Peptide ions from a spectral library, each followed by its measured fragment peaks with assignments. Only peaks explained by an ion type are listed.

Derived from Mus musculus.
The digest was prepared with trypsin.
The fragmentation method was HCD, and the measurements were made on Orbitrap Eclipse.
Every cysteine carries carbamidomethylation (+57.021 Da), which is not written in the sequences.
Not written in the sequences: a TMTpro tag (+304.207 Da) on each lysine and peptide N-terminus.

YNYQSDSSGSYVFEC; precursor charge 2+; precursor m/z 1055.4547
<pre>
120.081 : 388 [imm(F)]
136.076 : 555 [imm(Y)]
179.049 : 999 [y1]
219.149 : 124 [int(VF-CO)]
235.144 : 108 [int(YV-CO)]
247.144 : 98 [int(VF)]
249.124 : 304 [int(FE-CO)]
251.103 : 60 [int(SY)]
263.139 : 83 [int(YV)]
277.119 : 292 [int(FE)]
290.081 : 871 [y2-H2O]
305.215 : 102 [cleaved tag]
308.091 : 190 [y2]
440.283 : 100 [a1]
455.160 : 156 [y3]
468.278 : 378 [b1]
554.327 : 62 [a2]
582.321 : 727 [b2]
717.390 : 219 [a3]
745.385 : 536 [b3]
845.448 : 117 [a4]
873.443 : 670 [b4]
960.475 : 188 [b5]
1075.501 : 477 [b6]
1162.533 : 162 [b7]
1163.537 : 174 [b7 M+1]
1249.569 : 80 [b8]
1306.583 : 69 [b9]
1375.608 : 233 [b10-H2O]
1376.611 : 341 [b10-H2O M+1]
1393.619 : 201 [b10]
1394.623 : 207 [b10 M+1]
1556.687 : 72 [b11]
</pre>
How sure: high